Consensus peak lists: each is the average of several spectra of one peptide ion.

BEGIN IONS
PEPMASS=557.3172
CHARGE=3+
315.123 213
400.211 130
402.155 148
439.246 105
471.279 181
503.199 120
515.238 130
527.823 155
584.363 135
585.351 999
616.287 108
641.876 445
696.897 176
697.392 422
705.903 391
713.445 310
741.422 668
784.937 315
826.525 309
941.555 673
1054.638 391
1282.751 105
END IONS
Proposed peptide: TSAQDIIN(deam)LKPLIDK - firm, 99%
PTMs: deamidation on N8
Formula: C74H128N18O25
Calculated monoisotopic mass: 1668.9298 Da
Backbone bonds with an ion: 10 of 14
Stretches of unproven order: P11-K15
Ions assigned:
internal-AQD 315.123
internal-SAQD 402.155
internal-PLID 439.246
y8^2 471.279
b5 503.199
y9^2 527.823
y10^2 584.363
y5 585.351
b6 616.287
y11^2 641.876
y12-H2O^2 696.897
y12-NH3^2 697.392
y12^2 705.903
y6 713.445
y13^2 741.422
y14^2 784.937
y7 826.525
y8 941.555
y9 1054.638
y11 1282.751

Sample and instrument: The sample derives from Zea mays. Tandem mass spectra were obtained by CID.